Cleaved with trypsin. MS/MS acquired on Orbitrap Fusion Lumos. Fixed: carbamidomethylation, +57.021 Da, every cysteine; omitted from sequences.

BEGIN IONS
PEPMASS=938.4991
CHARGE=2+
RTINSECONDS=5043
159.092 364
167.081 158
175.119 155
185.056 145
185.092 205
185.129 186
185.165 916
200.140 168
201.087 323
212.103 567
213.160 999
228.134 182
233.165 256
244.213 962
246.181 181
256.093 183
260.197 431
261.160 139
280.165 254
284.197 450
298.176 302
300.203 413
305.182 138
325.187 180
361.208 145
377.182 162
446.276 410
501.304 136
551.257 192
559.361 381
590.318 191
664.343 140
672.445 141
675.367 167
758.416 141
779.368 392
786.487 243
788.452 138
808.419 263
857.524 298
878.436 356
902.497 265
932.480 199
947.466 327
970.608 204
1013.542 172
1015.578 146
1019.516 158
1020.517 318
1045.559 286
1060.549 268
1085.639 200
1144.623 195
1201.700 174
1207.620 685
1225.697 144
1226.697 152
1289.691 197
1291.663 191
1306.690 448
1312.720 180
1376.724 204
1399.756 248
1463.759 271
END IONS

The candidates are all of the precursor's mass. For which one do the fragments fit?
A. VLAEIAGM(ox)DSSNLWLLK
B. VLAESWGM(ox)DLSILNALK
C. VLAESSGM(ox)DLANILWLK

C, which is VLAESSGM(ox)DLANILWLK. Looking at matched b and y ions, we get 7 for A, 5 for B and 13 for C.

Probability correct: 99%
Annotated peaks: 159.09 (W immonium), 185.17 (a2+), 213.16 (b2+), 260.20 (y2+), 284.20 (b3+), 446.28 (y3+), 559.36 (y4+), 672.45 (y5+), 786.49 (y6+), 857.52 (y7+), 970.61 (y8+), 1085.64 (y9+), 1225.70 (y11-CH4SO+), 1226.70 (y11-CH4SO+ isotope), 1289.69 (y11+), 1312.72 (y12-CH4SO+), 1376.72 (y12+), 1399.76 (y13-CH4SO+), 1463.76 (y13+)
Probably mixed in: DSAPSIVFIDEIDAVGTK, charge 2, m/z 938.98; its peaks: 305.18 (y3+), 590.32 (y6+), 947.47 (y9+), 1060.55 (y10+), 1207.62 (y11+), 1306.69 (y12+)